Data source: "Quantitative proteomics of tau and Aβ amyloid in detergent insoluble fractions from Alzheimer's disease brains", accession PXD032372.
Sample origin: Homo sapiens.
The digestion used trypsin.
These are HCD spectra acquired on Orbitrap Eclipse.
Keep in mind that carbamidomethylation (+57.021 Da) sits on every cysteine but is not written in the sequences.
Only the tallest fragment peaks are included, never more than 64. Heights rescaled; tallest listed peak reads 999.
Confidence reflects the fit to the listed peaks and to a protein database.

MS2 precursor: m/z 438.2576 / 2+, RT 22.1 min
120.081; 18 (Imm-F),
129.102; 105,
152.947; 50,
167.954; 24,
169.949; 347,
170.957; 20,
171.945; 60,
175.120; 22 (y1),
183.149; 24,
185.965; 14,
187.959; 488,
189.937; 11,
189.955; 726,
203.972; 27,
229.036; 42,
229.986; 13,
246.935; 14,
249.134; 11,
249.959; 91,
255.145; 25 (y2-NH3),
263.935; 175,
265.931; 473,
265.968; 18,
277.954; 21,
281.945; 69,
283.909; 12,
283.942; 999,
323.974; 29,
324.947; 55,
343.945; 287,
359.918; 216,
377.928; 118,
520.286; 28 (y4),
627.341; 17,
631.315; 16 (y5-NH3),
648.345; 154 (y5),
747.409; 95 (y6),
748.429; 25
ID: KVQTFPR
Certainty: 90%
Formula: C40H66N12O10
Calculated monoisotopic mass: 874.5025 Da
Mass error: -2.1 ppm
Explained intensity: 7%
Backbone bonds with an ion: 4 of 6
Order not fixed by the main ion series: T4-P6